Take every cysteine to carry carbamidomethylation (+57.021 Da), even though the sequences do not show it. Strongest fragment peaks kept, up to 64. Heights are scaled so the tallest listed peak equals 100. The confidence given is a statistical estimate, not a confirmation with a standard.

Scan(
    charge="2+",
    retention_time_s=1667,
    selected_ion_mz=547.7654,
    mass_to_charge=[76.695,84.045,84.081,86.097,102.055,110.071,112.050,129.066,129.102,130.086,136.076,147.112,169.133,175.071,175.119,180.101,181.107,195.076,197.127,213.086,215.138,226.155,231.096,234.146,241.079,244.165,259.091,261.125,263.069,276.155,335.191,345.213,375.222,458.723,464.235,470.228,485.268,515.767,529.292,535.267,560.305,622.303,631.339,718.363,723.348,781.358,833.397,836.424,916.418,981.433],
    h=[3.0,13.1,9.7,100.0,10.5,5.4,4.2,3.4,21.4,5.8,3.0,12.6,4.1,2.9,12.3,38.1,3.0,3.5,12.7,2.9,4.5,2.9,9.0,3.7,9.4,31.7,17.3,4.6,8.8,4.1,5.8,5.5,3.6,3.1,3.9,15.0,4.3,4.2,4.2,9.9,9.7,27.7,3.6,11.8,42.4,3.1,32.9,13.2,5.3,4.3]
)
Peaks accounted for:
147.112 → y1 +K
234.146 → y2 +S
335.191 → y3 +T
464.235 → y4 +E
535.267 → y5 +A
622.303 → y6 +S
723.348 → y7 +T
836.424 → y8 +I
259.091 → b2 +EE
129.102 → y1-H2O
130.086 → y1-NH3
241.079 → b2-H2O
102.055 → a1
231.096 → a2
197.127 → IT-H2O internal
215.138 → IT internal
84.045 → imm(E-H2O)
84.081 → imm(K-NH3)
86.097 → imm(L/I)
Proposed sequence: EEITSAETSK
ID confidence: very high
Mods: none
Formula: C44H75N11O21
Theoretical neutral mass: 1093.5139 Da
Intensity explained: 57%
Backbone bonds with an ion: 8 of 9
Species: Amycolatopsis mediterranei
Neutral mass: 1093.516 Da
Likely also present: IM(+15.99)DSAGQVEK (2+), giving b2 261.125, y2 276.155, y3 375.222, y5 560.305, y6 631.339, y8 833.397

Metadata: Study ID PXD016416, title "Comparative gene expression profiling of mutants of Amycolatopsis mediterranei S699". The sample material stems from Amycolatopsis mediterranei S699. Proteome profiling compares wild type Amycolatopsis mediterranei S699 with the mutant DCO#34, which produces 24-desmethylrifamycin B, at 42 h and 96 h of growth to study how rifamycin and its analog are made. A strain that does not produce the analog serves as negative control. The sample: material: cells. Digestion protease: trypsin. MS instrument: Q Exactive.